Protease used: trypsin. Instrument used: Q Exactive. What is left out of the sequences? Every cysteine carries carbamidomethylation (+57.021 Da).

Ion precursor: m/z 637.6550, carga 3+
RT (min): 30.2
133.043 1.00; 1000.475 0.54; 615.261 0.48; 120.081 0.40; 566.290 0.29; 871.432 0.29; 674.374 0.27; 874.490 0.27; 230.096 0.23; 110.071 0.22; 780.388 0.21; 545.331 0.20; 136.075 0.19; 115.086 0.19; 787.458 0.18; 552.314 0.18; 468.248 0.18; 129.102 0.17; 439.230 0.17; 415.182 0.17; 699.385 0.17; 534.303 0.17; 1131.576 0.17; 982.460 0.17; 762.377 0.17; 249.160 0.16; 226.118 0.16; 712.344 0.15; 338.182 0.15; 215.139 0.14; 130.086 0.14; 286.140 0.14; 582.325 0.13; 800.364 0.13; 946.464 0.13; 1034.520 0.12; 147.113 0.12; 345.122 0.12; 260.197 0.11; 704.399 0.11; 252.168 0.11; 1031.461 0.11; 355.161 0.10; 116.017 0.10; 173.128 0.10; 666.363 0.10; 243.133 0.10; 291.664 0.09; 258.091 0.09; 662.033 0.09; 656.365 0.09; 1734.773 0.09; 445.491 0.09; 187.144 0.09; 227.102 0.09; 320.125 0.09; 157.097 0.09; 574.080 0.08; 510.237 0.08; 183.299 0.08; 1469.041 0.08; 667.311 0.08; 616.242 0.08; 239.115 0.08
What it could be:
#1 LPEAGPQSPCSLEGVEIK (confidence 0.99)
Chemical formula: C82H135N21O29S
Precursor mass error: -1.2 ppm
Explained intensity: 40%
Backbone bonds with an ion: 9 of 17
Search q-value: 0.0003
Measured neutral mass: 1909.943 Da
Peptide ends: one end was not made by the enzyme
Order not fixed by the main ion series: L1-G5, P6-S8, G14-E16
Fragment ions: 133.043 (imm C(cam)) | 566.290 (y10^2) | 674.374 (y6) | 874.490 (y8) | 780.388 (b8) | 545.331 (y5) | 787.458 (y7) | 468.248 (b5) | 129.102 (y1-H2O) | 415.182 (internal EGVE) | 1131.576 (y10) | 762.377 (b8-H2O) | 226.118 (internal AGP) | 130.086 (y1-NH3) | 286.140 (internal EGV) | 1034.520 (y9) | 147.113 (y1) | 345.122 (internal SPC) | 260.197 (y2) | 355.161 (internal PEAG) | 656.365 (y6-H2O)